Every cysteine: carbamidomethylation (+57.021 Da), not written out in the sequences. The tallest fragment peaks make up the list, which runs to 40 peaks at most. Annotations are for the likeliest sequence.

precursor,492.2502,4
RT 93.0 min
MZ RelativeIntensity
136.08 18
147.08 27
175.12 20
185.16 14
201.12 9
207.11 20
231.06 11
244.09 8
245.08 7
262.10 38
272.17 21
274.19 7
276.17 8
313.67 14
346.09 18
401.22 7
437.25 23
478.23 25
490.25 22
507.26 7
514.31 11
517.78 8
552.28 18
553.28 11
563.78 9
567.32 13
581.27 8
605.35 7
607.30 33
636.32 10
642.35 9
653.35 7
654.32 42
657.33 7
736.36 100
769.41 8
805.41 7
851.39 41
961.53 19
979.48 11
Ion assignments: 175.12 y1 +R | 274.19 y2 +V | 437.25 y3 +Y | 552.28 y4 +D | 736.36 y6 +PS | 851.39 y7 +D | 979.48 y8 +K | 490.25 y8²⁺ | 563.78 y9²⁺ +F | 607.30 y10²⁺ +S | 507.26 b5 | 654.32 b6 +F | 636.32 b6-H2O | 276.17 internal FK | 478.23 internal SFKD | 136.08 immonium Y
Best match: TKGYGFVSFKDPSDYVR
Chance of being right: 0.99
Formula: C91H132N22O27 | Explained intensity: 56% | Bonds covered: 11 of 16 | Stretches of unproven order: T1-G5, P12-S13

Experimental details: Derived from Homo sapiens. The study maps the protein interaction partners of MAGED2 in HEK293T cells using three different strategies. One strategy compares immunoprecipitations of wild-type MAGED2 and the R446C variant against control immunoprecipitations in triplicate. The sample: strain: HEK293T; material: cells. Proteins were proteolysed with trypsin. For these spectra the fragmentation method was HCD.